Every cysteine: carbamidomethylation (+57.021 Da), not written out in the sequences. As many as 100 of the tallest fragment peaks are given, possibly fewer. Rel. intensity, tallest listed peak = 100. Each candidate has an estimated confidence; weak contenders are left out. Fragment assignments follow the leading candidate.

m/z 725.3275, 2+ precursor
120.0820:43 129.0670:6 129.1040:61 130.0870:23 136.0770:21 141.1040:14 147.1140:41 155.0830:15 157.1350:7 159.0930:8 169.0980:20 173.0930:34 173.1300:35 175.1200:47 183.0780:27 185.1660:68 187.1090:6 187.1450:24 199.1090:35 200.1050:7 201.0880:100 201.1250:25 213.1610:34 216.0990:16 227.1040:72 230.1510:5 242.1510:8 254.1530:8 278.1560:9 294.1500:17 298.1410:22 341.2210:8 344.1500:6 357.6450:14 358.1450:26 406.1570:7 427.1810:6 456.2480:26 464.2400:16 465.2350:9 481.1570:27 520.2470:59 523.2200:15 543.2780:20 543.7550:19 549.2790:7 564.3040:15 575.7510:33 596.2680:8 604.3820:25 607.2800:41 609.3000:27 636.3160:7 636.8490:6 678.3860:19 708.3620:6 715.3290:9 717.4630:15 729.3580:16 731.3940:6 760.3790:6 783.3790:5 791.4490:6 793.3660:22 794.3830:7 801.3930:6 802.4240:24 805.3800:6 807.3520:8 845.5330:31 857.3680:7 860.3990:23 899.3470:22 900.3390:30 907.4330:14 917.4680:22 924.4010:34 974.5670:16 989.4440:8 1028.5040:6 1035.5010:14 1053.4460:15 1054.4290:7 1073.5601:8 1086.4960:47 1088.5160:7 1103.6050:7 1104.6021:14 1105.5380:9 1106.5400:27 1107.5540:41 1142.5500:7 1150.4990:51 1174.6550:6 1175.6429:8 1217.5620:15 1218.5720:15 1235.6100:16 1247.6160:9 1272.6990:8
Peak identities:
| m/z | ion |
|---|---|
| 147.11 | y1 +K |
| 294.15 | y2 +M[Oxidation] |
| 520.25 | y4 +PE |
| 607.28 | y5 +S |
| 793.37 | y6 +W |
| 924.40 | y7 +M |
| 1053.45 | y8 +E |
| 1150.50 | y9 +P |
| 575.75 | y9^2 |
| 201.09 | b2 +EA |
| 129.10 | y1-18 |
| 130.09 | y1-17 |
| 230.15 | y2-64 |
| 456.25 | y4-64 |
| 543.28 | y5-64 |
| 729.36 | y6-64 |
| 860.40 | y7-64 |
| 989.44 | y8-64 |
| 1086.50 | y9-64 |
| 543.76 | y9-64^2 |
| 183.08 | b2-18 |
| 173.09 | a2 |
| 358.15 | internal PEM |
| 159.09 | imm W |
Call: EAVPEMWSPEM[Oxidation]K
Probability correct: 0.99
Other contenders: none close
Chemical formula: C63H96N14O21S2; Mass error: +6.1 ppm; Explained intensity: 38%; From protein: Anaerobic nitrite reductase AHB1 (AHB1, O24520); Residues: 127-138; Residues whose order the peaks leave open: E1-A2, P9-E10

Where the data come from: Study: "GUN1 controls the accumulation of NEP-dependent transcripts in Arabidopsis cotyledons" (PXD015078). The sample is from Arabidopsis thaliana. Experimental condition: strain: Col-0; genotype: wild type; material: seedlings (cotyledons); treatment: lincomycin; time: 6 days after sowing; extract: soluble protein fraction. The protease used was trypsin. Source instrument: Q Exactive.